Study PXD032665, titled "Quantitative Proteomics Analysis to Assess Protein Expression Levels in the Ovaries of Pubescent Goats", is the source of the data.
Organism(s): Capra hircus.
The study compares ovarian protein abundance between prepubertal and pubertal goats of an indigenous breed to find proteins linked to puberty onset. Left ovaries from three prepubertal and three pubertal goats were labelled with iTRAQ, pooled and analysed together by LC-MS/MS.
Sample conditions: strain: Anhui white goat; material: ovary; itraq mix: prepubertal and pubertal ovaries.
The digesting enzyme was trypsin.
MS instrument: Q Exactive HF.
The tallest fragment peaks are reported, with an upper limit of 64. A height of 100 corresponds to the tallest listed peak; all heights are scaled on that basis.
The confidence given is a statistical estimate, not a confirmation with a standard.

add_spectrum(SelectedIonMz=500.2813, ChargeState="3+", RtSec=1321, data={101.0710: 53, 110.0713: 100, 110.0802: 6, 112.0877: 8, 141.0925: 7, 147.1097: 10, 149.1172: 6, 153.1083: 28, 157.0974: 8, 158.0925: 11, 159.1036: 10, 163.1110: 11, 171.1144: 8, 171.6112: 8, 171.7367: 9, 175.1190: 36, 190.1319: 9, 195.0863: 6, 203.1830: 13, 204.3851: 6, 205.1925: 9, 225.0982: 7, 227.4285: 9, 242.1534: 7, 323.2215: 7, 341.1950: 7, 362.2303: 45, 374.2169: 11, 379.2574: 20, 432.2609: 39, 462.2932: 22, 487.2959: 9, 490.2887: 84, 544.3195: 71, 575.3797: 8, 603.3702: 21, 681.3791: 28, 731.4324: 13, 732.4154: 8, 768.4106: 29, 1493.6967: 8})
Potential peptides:
1. [+304.2054]-GQLQSHGIQAR	99%
PTMs: an iTRAQ 8-plex tag on the N-terminus; Theoretical neutral mass: 1497.8319 Da; Mass error: -6.5 ppm; Intensity explained: 71%; Cleavages seen: 9 of 10; From protein: RNA binding motif protein 10 (RBM10, A0A452DMN6); Location: 147-157; Organism: Capra hircus; Measured neutral mass: 1497.822 Da; Order not shown by the fragments: Q9-A10
Peak assignments: imm(Q) = 101.0710 | imm(H) = 110.0713 | imm(R-NH3) = 112.0877 | y1-NH3 = 158.0925 | internal-GI = 171.1144 | y1 = 175.1190 | internal-HG = 195.0863 | internal-SH = 225.0982 | y6 2+ = 341.1950 | b1 = 362.2303 | y3 = 374.2169 | a2 = 462.2932 | y4 = 487.2959 | b2 = 490.2887 | y5 = 544.3195 | a3 = 575.3797 | b3 = 603.3702 | y6 = 681.3791 | b4 = 731.4324 | y7 = 768.4106